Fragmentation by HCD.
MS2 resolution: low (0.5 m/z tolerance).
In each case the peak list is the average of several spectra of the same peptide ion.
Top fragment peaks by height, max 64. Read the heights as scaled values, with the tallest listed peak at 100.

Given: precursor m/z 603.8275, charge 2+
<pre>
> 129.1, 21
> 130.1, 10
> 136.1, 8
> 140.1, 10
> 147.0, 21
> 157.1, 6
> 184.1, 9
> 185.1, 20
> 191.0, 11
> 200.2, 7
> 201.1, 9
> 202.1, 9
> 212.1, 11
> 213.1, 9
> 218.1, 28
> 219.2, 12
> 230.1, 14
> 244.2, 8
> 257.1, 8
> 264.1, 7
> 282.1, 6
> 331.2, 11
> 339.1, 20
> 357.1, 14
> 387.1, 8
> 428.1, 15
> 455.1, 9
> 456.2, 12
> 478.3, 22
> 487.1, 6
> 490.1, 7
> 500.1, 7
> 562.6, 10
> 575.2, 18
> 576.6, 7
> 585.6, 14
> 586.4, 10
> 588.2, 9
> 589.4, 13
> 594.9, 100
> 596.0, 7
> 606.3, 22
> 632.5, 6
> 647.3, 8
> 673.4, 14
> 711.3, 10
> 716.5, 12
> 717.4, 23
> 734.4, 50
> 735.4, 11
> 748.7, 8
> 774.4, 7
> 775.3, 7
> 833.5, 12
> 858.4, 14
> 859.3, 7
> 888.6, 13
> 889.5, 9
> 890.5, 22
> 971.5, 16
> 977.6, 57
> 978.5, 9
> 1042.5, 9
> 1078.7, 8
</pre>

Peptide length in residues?
A total of 11 residues.

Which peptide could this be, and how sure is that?
QTSGVQQFLAK
Confidence in the match: 99%

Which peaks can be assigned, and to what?
mz,ion
129.1,y1-H2O
147.0,y1
200.2,y2-H2O
201.1,y2-NH3
212.1,b2-H2O
218.1,y2
230.1,b2
331.2,y3
357.1,b4-NH3
456.2,b5-NH3
478.3,y4
594.9,prec-H2O^2+
606.3,y5
711.3,b7-H2O
717.4,y6-NH3
734.4,y6
735.4,y6 isotope
833.5,y7
858.4,b8-H2O
890.5,y8
971.5,b9-H2O
977.6,y9
978.5,y9 isotope
1042.5,b10-H2O
1078.7,y10

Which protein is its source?
PTS system N-acetylmuramic acid-specific EIIBC component (murP, P77272), residues 106 to 116.